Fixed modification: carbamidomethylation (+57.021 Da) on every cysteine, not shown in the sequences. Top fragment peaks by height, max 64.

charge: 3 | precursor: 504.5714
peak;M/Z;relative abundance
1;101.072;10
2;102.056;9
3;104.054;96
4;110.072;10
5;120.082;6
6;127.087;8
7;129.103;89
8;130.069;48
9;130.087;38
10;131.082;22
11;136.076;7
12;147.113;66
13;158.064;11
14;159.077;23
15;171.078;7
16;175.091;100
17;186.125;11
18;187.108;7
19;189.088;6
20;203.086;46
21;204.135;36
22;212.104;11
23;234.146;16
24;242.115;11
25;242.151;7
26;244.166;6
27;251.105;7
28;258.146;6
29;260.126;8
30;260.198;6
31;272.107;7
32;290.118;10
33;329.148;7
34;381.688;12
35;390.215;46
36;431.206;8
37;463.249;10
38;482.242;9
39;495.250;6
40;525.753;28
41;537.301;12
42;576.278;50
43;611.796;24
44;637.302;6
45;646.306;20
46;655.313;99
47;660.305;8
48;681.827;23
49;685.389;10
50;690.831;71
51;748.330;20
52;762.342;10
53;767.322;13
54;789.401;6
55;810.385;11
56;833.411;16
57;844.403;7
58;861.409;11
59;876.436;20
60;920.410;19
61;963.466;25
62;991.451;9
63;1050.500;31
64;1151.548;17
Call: MASATSSSQRDWGK
Match confidence: 99%
Modified residues: none
Molecular formula: C61H98N20O23S
Calculated monoisotopic mass: 1510.6834 Da
Precursor mass error: +5.9 ppm
Backbone bonds with an ion: 11 of 13
Neutral mass: 1510.692 Da
Matched peaks: 175.091 is a2; 655.313 is y12^2; 104.054 is imm. M; 129.103 is y1-H2O; 690.831 is y13^2; 147.113 is y1; 576.278 is y10^2; 203.086 is b2; 390.215 is y3; 130.087 is y1-NH3; 204.135 is y2; 1050.500 is y9; 525.753 is y9^2; 963.466 is y8; 611.796 is y11^2; 159.077 is int. AS; 681.827 is y13-H2O^2; 131.082 is int. AS-CO; 876.436 is y7; 646.306 is y12-H2O^2; 1151.548 is y10; 186.125 is y2-H2O; 242.115 is int. SAT-H2O; 290.118 is b3; 101.072 is imm. Q; 482.242 is y8^2; 260.126 is int. SAT; 171.078 is int. TS-H2O; 187.108 is y2-NH3; 272.107 is b3-H2O; 789.401 is y6; 189.088 is int. TS

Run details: The sample was taken from Homo sapiens. Experimental condition: method: Q Exactive, LC-MS/MS. The protease used was trypsin. The fragmentation method was HCD.